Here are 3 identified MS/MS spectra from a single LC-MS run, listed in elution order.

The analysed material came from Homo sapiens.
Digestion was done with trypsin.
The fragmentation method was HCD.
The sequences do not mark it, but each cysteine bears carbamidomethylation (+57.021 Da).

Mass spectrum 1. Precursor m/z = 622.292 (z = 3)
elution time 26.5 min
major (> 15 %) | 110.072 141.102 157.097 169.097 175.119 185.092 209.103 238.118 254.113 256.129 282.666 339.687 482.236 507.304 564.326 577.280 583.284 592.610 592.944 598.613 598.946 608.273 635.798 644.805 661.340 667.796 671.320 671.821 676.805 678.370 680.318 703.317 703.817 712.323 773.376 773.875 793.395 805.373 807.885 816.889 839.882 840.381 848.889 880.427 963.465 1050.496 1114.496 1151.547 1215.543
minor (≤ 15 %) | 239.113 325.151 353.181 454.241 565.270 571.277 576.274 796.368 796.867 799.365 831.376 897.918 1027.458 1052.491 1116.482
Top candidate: APSSVAHTSM[Oxidation]SDNGGFKR (near certain, 99%)
Bond coverage: 14 of 17 | Source protein: U5 small nuclear ribonucleoprotein TSSC4 (TSSC4, Q9Y5U2)
Fragment assignments: 110.072 (imm(H)) | 141.102 (a2) | 157.097 (PS-CO internal) | 169.097 (b2) | 175.119 (y1) | 185.092 (PS internal) | 209.103 (AH internal) | 238.118 (b3-H2O) | 239.113 (HT internal) | 256.129 (b3) | 282.666 (y5^2) | 325.151 (b4-H2O) | 339.687 (y6^2) | 507.304 (y4) | 564.326 (y5) | 576.274 (y11-CH4SO^2) | 598.613 (y17^3) | 598.946 (y17^3+i) | 608.273 (y11^2) | 644.805 (y12-CH4SO^2) | 661.340 (y6-NH3) | 667.796 (y12-H2O^2) | 676.805 (y12^2) | 678.370 (y6) | 703.317 (y13-H2O^2) | 703.817 (y13-H2O^2+i) | 712.323 (y13^2) | 773.376 (y15-CH4SO^2) | 773.875 (y15-CH4SO^2+i) | 793.395 (y7) | 796.368 (y15-H2O^2) | 796.867 (y15-NH3^2) | 805.373 (y15^2) | 816.889 (y16-CH4SO^2) | 839.882 (y16-H2O^2) | 840.381 (y16-NH3^2) | 848.889 (y16^2) | 880.427 (y8) | 963.465 (y9-CH4SO) | 1027.458 (y9) | 1050.496 (y10-CH4SO) | 1114.496 (y10) | 1151.547 (y11-CH4SO) | 1215.543 (y11)

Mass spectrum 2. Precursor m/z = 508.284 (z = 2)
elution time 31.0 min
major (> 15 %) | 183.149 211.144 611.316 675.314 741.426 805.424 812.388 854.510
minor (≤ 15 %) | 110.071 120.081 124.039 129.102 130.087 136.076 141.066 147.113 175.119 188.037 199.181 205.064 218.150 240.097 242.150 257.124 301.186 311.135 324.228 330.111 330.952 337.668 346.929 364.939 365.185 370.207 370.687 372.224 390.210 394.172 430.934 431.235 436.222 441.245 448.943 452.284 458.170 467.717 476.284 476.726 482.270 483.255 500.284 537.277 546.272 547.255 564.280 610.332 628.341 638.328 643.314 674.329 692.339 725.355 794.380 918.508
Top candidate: PLIQQAM[Oxidation]AK (near certain, 99%)
Bond coverage: 8 of 8 | Source protein: Pre-mRNA-processing-splicing factor 8 (PRPF8, Q6P2Q9)
Fragment assignments: 129.102 (y1-H2O) | 130.087 (y1-NH3) | 147.113 (y1) | 183.149 (a2) | 211.144 (b2) | 218.150 (y2) | 242.150 (IQ internal) | 257.124 (QQ internal) | 301.186 (y3-CH4SO) | 324.228 (b3) | 365.185 (y3) | 370.207 (IQQ internal) | 372.224 (y4-CH4SO) | 436.222 (y4) | 441.245 (IQQA internal) | 452.284 (b4) | 476.284 (prec-CH4SO^2) | 500.284 (y5-CH4SO) | 547.255 (y5-NH3) | 564.280 (y5) | 628.341 (y6-CH4SO) | 675.314 (y6-NH3) | 692.339 (y6) | 741.426 (y7-CH4SO) | 805.424 (y7) | 854.510 (y8-CH4SO) | 918.508 (y8)

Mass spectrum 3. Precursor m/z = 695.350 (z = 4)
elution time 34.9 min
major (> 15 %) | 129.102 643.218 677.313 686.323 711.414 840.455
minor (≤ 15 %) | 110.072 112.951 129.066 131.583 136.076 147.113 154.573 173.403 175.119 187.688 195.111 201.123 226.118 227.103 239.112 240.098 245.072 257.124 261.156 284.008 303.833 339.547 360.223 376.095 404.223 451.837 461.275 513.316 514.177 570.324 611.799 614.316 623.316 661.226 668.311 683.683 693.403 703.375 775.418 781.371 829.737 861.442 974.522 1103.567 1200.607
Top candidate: QQSSPLVNKEEEHAPELSANQTVNK at M+1 (very likely, 90%)
Bond coverage: 9 of 24 | Source protein: G patch domain-containing protein 1 (GPATCH1, Q9BRR8)
Fragment assignments: 110.072 (imm(H)) | 129.102 (y1-H2O) | 147.113 (y1) | 239.112 (b2-H2O) | 240.098 (b2-NH3) | 257.124 (b2) | 261.156 (y2) | 360.223 (y3) | 461.275 (y4) | 611.799 (b11-H2O^2) | 623.316 (b6-H2O) | 703.375 (y6) | 861.442 (y8) | 974.522 (y9) | 1103.567 (y10)